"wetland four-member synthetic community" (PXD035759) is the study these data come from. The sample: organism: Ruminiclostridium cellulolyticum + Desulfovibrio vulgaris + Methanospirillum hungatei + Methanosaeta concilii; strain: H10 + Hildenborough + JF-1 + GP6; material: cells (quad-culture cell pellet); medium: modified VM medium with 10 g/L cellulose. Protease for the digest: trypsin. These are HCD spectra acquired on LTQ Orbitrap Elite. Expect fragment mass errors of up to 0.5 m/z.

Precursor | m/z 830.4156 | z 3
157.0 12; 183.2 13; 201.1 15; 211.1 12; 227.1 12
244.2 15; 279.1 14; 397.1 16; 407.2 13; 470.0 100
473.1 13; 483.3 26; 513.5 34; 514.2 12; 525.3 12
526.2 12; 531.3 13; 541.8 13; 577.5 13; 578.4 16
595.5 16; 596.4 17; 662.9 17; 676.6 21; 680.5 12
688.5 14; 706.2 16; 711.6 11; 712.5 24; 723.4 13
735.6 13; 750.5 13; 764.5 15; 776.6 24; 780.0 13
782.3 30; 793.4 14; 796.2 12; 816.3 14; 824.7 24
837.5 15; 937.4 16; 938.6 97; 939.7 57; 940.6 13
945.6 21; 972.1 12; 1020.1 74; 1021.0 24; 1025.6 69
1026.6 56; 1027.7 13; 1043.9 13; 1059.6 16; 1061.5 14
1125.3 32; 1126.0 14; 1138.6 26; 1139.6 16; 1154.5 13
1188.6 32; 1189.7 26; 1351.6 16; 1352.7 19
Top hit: APSVQLWYDQYLSPELSDLHK
Match probability: 99%
Elemental formula: C115H169N27O35; Bond coverage: 9 of 20; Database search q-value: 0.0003; Source protein: Extracellular solute-binding protein family 1 (Ccel_1133, B8HZZ0); Protein positions: 401-421; Species: Ruminiclostridium cellulolyticum; Observed mass: 2488.225 Da; Order not shown by the fragments: A1-Q5, D9-Q10, P14-E15, L16-K21
Peak identities:
157.0 12 = unassigned; 183.2 13 = unassigned; 201.1 15 = unassigned; 211.1 12 = unassigned; 227.1 12 = unassigned
244.2 15 = unassigned; 279.1 14 = unassigned; 397.1 16 = unassigned; 407.2 13 = unassigned; 470.0 100 = y8++
473.1 13 = unassigned; 483.3 26 = b5+; 513.5 34 = y9++; 514.2 12 = unassigned; 525.3 12 = unassigned
526.2 12 = unassigned; 531.3 13 = unassigned; 541.8 13 = unassigned; 577.5 13 = unassigned; 578.4 16 = b6-H2O+
595.5 16 = unassigned; 596.4 17 = b6+; 662.9 17 = unassigned; 676.6 21 = b11++; 680.5 12 = unassigned
688.5 14 = unassigned; 706.2 16 = unassigned; 711.6 11 = unassigned; 712.5 24 = y6+; 723.4 13 = unassigned
735.6 13 = unassigned; 750.5 13 = unassigned; 764.5 15 = unassigned; 776.6 24 = b13++; 780.0 13 = unassigned
782.3 30 = b7+; 793.4 14 = unassigned; 796.2 12 = unassigned; 816.3 14 = unassigned; 824.7 24 = unassigned
837.5 15 = unassigned; 937.4 16 = unassigned; 938.6 97 = y8+; 939.7 57 = y8+ 13C; 940.6 13 = unassigned
945.6 21 = b8+; 972.1 12 = unassigned; 1020.1 74 = unassigned; 1021.0 24 = unassigned; 1025.6 69 = y9+
1026.6 56 = y9+ 13C; 1027.7 13 = unassigned; 1043.9 13 = unassigned; 1059.6 16 = unassigned; 1061.5 14 = unassigned
1125.3 32 = unassigned; 1126.0 14 = unassigned; 1138.6 26 = y10+; 1139.6 16 = y10+ 13C; 1154.5 13 = unassigned
1188.6 32 = b10+; 1189.7 26 = b10+ 13C; 1351.6 16 = b11+; 1352.7 19 = unassigned